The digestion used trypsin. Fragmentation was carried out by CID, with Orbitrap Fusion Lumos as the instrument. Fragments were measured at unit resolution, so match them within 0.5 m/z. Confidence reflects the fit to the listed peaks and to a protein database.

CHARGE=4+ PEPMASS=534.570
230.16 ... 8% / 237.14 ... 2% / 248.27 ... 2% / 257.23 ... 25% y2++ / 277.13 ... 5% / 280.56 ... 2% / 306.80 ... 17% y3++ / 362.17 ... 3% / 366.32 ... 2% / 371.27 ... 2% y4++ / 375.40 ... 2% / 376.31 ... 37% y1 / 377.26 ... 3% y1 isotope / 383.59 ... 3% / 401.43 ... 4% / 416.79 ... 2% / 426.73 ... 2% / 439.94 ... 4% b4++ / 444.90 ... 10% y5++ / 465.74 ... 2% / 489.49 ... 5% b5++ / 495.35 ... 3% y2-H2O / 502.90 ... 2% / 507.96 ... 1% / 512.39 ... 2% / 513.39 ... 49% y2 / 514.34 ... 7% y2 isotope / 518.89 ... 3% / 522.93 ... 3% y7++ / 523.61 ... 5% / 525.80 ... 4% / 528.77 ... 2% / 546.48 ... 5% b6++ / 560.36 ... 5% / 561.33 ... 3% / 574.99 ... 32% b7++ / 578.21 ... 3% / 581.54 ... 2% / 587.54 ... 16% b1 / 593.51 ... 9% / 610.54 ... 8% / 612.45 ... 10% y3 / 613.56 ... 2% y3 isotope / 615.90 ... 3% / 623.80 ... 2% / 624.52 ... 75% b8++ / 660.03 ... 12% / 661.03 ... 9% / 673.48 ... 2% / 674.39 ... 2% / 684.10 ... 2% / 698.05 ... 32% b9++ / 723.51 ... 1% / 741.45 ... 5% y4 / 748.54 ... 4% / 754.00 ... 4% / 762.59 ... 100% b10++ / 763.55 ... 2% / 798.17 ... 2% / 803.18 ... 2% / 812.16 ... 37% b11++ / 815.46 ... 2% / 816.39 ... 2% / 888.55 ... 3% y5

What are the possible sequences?
1. [+229.1629]-K[+229.1629]GSFVNGVFEVHK[+229.1629] | very high

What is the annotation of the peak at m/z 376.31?
At m/z 376.31: y1, corresponding to the last residue (K), charge 1+.

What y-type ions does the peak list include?
y1, y2, y3, y4, y5 and y7.

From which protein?
Gamma-interferon-inducible protein 16 (IFI16, Q16666), residues 683 to 695.

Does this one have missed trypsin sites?
1 in total, after K1.